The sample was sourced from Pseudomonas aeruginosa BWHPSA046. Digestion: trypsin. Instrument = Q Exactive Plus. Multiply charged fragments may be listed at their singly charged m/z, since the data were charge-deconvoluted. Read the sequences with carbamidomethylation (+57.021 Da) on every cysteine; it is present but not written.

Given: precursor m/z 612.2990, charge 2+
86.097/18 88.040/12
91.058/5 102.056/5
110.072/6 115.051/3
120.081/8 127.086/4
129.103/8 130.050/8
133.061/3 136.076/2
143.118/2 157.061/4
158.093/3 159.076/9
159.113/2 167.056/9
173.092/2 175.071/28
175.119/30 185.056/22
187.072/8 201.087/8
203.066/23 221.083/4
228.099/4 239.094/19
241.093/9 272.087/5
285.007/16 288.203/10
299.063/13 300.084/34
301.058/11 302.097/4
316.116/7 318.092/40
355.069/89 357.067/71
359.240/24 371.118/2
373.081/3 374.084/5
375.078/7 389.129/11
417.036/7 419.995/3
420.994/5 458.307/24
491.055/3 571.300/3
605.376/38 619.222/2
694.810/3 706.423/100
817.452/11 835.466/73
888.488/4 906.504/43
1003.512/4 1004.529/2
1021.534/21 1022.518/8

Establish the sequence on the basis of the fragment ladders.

At charge 2+, a precursor m/z of 612.2990 gives a neutral mass of 1222.583 Da.

The y ladder begins at 19.018 (water plus a proton) and is read from the C-terminus:
y1 175.119: +156.101 = R
y2 288.203: +113.084 = L/I
y3 359.240: +71.037 = A
y4 458.307: +99.067 = V
y5 605.376: +147.069 = F
y6 706.423: +101.047 = T
y7 835.466: +129.043 = E
y8 906.504: +71.038 = A
y9 1021.534: +115.030 = D
MH+ exceeds the last y ion by 202.06, corresponding to maybe D + S; order not shown

b series | from N-terminus | start H+ (1.007):
b2 203.066: +202.059 = maybe A + M, or D + S; order not shown
b3 318.092: +115.026 = D
b4 389.129: +71.037 = A
b6 619.222: +230.093 = maybe E + T, or M + V; order not shown

Combined: (202.059 Da)DAETFVALR. These steps give only the mass of each gap. Leu and Ile weigh the same, so both are written L.

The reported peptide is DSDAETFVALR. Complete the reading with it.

DS accounts for the 202.059 gap (calc. 202.059).
Calculated mass 1222.583 Da; observed 1222.583 Da.

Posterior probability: 99%
Annotated peaks: y1 (175.119) | y2 (288.203) | y3 (359.240) | y4 (458.307) | y5 (605.376) | y6 (706.423) | y7 (835.466) | y8 (906.504) | y9 (1021.534) | b2 (203.066) | b3 (318.092) | b4 (389.129) | b6 (619.222) | y1-NH3 (158.093) | y7-H2O (817.452) | y8-H2O (888.488) | y9-H2O (1003.512) | b2-H2O (185.056) | b3-H2O (300.084) | b4-H2O (371.118) | a1 (88.040) | a2 (175.071) | int DA-CO (159.076) | int AE-CO (173.092) | int DA (187.072) | int AE (201.087) | int DAE (316.116) | imm. L/I (86.097) | imm. E (102.056) | imm. F (120.081)